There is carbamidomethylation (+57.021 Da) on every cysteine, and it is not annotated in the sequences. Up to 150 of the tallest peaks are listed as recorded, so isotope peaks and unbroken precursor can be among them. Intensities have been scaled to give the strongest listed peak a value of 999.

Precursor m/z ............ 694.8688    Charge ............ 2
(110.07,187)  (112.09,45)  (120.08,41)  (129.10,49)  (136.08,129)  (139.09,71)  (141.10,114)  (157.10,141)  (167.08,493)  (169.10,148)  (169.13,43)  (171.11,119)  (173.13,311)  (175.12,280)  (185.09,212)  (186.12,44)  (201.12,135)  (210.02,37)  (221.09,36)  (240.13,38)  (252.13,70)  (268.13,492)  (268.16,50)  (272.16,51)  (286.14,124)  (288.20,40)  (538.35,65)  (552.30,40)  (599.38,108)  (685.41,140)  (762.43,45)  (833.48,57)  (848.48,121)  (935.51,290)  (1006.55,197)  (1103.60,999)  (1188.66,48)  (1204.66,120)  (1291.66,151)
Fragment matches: 175.12 y1 +R; 288.20 y2 +L; 538.35 y4 +HL; 685.41 y5 +F; 848.48 y6 +Y; 935.51 y7 +S; 1006.55 y8 +A; 1103.60 y9 +P; 552.30 y9^2; 1204.66 y10 +T; 185.09 b2 +PS; 286.14 b3 +T; 167.08 b2-H2O; 268.13 b3-H2O; 157.10 a2; 141.10 int PA-CO; 169.10 int PA; 110.07 immonium H; 112.09 immonium R-NH3; 120.08 immonium F; 136.08 immonium Y
Likeliest peptide: PSTPASYFHLLR, near certain
Monoisotopic mass: 1387.7248 Da; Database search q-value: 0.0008; Neutral mass: 1387.723 Da; Residues the ladder does not order: P1-S2, H9-L10

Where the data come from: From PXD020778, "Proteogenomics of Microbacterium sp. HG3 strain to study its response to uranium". Biological source: Microbacterium sp. The sample: strain: HG3. The proteins were cleaved with trypsin. Acquisition instrument: Q Exactive HF.